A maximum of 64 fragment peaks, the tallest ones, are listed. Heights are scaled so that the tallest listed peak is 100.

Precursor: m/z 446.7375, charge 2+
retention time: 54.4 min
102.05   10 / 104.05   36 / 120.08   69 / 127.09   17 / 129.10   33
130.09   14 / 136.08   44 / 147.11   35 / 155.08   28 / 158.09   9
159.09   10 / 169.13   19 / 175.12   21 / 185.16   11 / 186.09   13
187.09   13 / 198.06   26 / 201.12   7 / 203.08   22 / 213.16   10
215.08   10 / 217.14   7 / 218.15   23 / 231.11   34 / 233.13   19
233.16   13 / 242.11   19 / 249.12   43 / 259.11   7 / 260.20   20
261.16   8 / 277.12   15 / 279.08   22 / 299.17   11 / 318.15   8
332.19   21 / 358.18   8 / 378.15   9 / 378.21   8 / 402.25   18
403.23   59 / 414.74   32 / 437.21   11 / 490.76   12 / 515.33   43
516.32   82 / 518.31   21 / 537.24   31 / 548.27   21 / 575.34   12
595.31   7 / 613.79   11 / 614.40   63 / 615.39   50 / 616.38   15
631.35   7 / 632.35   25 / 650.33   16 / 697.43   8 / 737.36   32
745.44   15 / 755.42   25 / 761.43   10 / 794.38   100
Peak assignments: 175.12 -> y1+ | 402.25 -> y3+ | 515.33 -> y4+ | 614.40 -> y5+ | 745.44 -> y6+ | 279.08 -> b2+ | 378.15 -> b3+ | 158.09 -> y1-NH3+ | 215.08 -> b2-CH4SO+ | 414.74 -> prec-CH4SO++ | 104.05 -> immonium M
Rank 1: M(+15.99)MVILNR, tentative or MM(+15.99)VILNR, doubtful
Measured neutral mass: 891.460 Da

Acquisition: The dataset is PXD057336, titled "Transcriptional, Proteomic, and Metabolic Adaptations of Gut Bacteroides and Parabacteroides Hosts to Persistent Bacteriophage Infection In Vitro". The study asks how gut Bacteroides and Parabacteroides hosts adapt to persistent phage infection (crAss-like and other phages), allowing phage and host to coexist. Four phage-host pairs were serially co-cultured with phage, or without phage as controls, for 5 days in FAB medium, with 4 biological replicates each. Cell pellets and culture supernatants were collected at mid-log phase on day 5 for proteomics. Protein cleavage by trypsin. Fragment spectra were generated by HCD and measured on Orbitrap Exploris 480.